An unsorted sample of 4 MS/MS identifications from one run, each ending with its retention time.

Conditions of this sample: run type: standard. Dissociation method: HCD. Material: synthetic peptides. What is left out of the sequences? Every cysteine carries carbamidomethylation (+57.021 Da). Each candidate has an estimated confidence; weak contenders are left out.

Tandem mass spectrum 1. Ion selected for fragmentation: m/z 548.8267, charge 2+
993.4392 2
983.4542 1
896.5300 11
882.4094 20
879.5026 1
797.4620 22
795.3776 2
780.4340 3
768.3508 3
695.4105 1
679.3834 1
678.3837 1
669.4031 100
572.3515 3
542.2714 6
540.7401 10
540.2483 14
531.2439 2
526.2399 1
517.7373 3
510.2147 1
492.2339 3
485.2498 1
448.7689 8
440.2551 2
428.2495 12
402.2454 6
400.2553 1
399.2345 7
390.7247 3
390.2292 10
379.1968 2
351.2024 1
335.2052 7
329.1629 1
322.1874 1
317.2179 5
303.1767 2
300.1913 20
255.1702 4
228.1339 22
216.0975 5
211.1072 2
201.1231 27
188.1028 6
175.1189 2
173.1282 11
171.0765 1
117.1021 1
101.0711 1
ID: SLVQPGIVQR [0.99]
Marked peaks:
993.4392 2 [unknown]
983.4542 1 [unknown]
896.5300 11 [y8]
882.4094 20 [unknown]
879.5026 1 [y8-NH3]
797.4620 22 [y7]
795.3776 2 [unknown]
780.4340 3 [y7-NH3]
768.3508 3 [unknown]
695.4105 1 [b7]
679.3834 1 [unknown]
678.3837 1 [b7-NH3]
669.4031 100 [y6]
572.3515 3 [y5]
542.2714 6 [unknown]
540.7401 10 [unknown]
540.2483 14 [unknown]
531.2439 2 [unknown]
526.2399 1 [unknown]
517.7373 3 [unknown]
510.2147 1 [unknown]
492.2339 3 [unknown]
485.2498 1 [unknown]
448.7689 8 [y8++]
440.2551 2 [y8-NH3++]
428.2495 12 [b4]
402.2454 6 [y3]
400.2553 1 [a4]
399.2345 7 [y7++]
390.7247 3 [y7-NH3++]
390.2292 10 [unknown]
379.1968 2 [unknown]
351.2024 1 [unknown]
335.2052 7 [y6++]
329.1629 1 [unknown]
322.1874 1 [unknown]
317.2179 5 [unknown]
303.1767 2 [y2]
300.1913 20 [b3]
255.1702 4 [unknown]
228.1339 22 [internal VQ]
216.0975 5 [unknown]
211.1072 2 [unknown]
201.1231 27 [b2]
188.1028 6 [unknown]
175.1189 2 [y1]
173.1282 11 [a2]
171.0765 1 [unknown]
117.1021 1 [unknown]
101.0711 1 [Q immonium]
Recorded at 30.3 min

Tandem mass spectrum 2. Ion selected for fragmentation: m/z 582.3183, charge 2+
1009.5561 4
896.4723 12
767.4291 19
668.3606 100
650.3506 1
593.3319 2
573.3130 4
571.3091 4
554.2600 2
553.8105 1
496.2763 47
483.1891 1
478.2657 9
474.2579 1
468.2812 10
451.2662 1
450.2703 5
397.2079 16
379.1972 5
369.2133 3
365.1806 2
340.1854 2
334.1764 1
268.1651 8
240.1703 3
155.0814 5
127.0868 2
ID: GPLEVPPPTEK [0.99]
Marked peaks:
1009.5561 4 [y9]
896.4723 12 [y8]
767.4291 19 [y7]
668.3606 100 [y6]
650.3506 1 [y6-H2O]
593.3319 2 [b6]
573.3130 4 [precursor-H2O++]
571.3091 4 [y5]
554.2600 2 [unknown]
553.8105 1 [y10++]
496.2763 47 [b5]
483.1891 1 [unknown]
478.2657 9 [b5-H2O]
474.2579 1 [y4]
468.2812 10 [a5]
451.2662 1 [unknown]
450.2703 5 [unknown]
397.2079 16 [b4]
379.1972 5 [b4-H2O]
369.2133 3 [a4]
365.1806 2 [unknown]
340.1854 2 [internal PLE]
334.1764 1 [unknown]
268.1651 8 [b3]
240.1703 3 [a3]
155.0814 5 [b2]
127.0868 2 [a2]
Recorded at 29.5 min

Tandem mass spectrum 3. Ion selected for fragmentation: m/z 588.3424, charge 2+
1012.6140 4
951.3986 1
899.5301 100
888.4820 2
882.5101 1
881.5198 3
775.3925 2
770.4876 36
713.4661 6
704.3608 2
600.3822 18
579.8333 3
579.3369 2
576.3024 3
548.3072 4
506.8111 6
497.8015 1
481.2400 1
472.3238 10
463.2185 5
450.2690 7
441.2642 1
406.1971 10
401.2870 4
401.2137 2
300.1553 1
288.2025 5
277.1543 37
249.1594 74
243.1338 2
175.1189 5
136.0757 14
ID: YIEGLQALLR [0.99]
Marked peaks:
1012.6140 4 [y9]
951.3986 1 [unknown]
899.5301 100 [y8]
888.4820 2 [b8]
882.5101 1 [y8-NH3]
881.5198 3 [y8-H2O]
775.3925 2 [b7]
770.4876 36 [y7]
713.4661 6 [y6]
704.3608 2 [b6]
600.3822 18 [y5]
579.8333 3 [precursor-NH3++]
579.3369 2 [precursor-H2O++]
576.3024 3 [b5]
548.3072 4 [a5]
506.8111 6 [y9++]
497.8015 1 [y9-H2O++]
481.2400 1 [unknown]
472.3238 10 [y4]
463.2185 5 [b4]
450.2690 7 [y8++]
441.2642 1 [y8-H2O++]
406.1971 10 [b3]
401.2870 4 [y3]
401.2137 2 [unknown]
300.1553 1 [internal IEG]
288.2025 5 [y2]
277.1543 37 [b2]
249.1594 74 [a2]
243.1338 2 [internal IE]
175.1189 5 [y1]
136.0757 14 [Y immonium]
Recorded at 48.9 min

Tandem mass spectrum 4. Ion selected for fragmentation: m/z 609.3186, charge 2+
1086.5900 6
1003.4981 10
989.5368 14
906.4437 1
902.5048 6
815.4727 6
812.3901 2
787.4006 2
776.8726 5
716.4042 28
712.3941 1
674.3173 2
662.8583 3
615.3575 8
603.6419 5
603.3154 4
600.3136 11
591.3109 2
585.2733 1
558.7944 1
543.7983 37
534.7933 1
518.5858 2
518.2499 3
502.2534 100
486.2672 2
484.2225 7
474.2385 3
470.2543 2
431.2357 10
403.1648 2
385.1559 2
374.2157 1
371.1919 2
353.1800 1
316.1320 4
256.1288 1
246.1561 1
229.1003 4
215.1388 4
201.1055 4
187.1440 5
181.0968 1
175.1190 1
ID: MPSSVTALGQAR [0.99]
Marked peaks:
1086.5900 6 [y11]
1003.4981 10 [unknown]
989.5368 14 [y10]
906.4437 1 [unknown]
902.5048 6 [y9]
815.4727 6 [y8]
812.3901 2 [unknown]
787.4006 2 [b8]
776.8726 5 [unknown]
716.4042 28 [y7]
712.3941 1 [unknown]
674.3173 2 [b7]
662.8583 3 [unknown]
615.3575 8 [y6]
603.6419 5 [unknown]
603.3154 4 [unknown]
600.3136 11 [precursor-H2O++]
591.3109 2 [unknown]
585.2733 1 [b6-H2O]
558.7944 1 [unknown]
543.7983 37 [y11++]
534.7933 1 [y11-H2O++]
518.5858 2 [unknown]
518.2499 3 [unknown]
502.2534 100 [unknown]
486.2672 2 [y10-H2O++]
484.2225 7 [b5-H2O]
474.2385 3 [unknown]
470.2543 2 [unknown]
431.2357 10 [y4]
403.1648 2 [b4]
385.1559 2 [b4-H2O]
374.2157 1 [y3]
371.1919 2 [internal PSSV]
353.1800 1 [unknown]
316.1320 4 [b3]
256.1288 1 [unknown]
246.1561 1 [y2]
229.1003 4 [b2]
215.1388 4 [unknown]
201.1055 4 [a2]
187.1440 5 [unknown]
181.0968 1 [unknown]
175.1190 1 [y1]
Recorded at 29.9 min